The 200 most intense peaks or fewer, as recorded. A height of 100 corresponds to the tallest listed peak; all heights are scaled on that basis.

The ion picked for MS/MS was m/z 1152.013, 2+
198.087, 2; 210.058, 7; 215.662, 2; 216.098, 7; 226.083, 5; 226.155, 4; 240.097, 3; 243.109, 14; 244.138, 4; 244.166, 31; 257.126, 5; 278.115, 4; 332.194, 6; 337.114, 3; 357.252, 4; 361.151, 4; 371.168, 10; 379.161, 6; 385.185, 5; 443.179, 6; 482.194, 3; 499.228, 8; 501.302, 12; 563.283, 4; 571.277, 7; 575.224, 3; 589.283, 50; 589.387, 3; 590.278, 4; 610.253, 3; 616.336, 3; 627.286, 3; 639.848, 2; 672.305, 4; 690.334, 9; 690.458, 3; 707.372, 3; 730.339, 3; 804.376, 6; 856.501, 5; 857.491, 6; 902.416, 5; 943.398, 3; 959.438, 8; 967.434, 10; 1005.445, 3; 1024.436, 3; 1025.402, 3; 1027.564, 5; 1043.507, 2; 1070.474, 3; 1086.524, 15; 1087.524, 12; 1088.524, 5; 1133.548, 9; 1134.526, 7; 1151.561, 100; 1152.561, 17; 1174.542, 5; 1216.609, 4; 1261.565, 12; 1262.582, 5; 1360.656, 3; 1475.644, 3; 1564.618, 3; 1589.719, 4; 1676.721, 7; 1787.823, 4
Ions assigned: 226.083 -> b2-NH3, 226.155 -> y2-H2O, 243.109 -> b2, 244.166 -> y2, 357.252 -> y3, 371.168 -> b3, 385.185 -> internal QQQ, 482.194 -> b4-NH3, 499.228 -> b4, 501.302 -> y5, 610.253 -> b5-NH3, 616.336 -> y6, 627.286 -> b5, 672.305 -> y14-NH3++, 902.416 -> y9, 943.398 -> b8, 959.438 -> y10, 1024.436 -> b9-H2O, 1070.474 -> y11-NH3, 1174.542 -> y12, 1261.565 -> y13, 1360.656 -> y14, 1475.644 -> y15, 1589.719 -> y16, 1676.721 -> y17
ID: NQQQQSNDVSSQGGNDDGSIPK 0.99
Modifications: none
Formula: C89H143N31O41
Calculated mass: 2302.0058 Da
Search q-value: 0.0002
From protein: Uncharacterized protein F32A5.4 (F32A5.4, Q19948)
Neutral mass: 2302.011 Da
Order not fixed by the main ion series: N1-Q2, S11-Q12, G14-D16, G18-S19, P21-K22

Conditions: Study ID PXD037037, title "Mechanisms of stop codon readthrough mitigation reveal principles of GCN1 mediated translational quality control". Species in the dataset: Caenorhabditis elegans and Homo sapiens. The protease used was trypsin. Data were collected with HCD fragmentation on Q Exactive HF.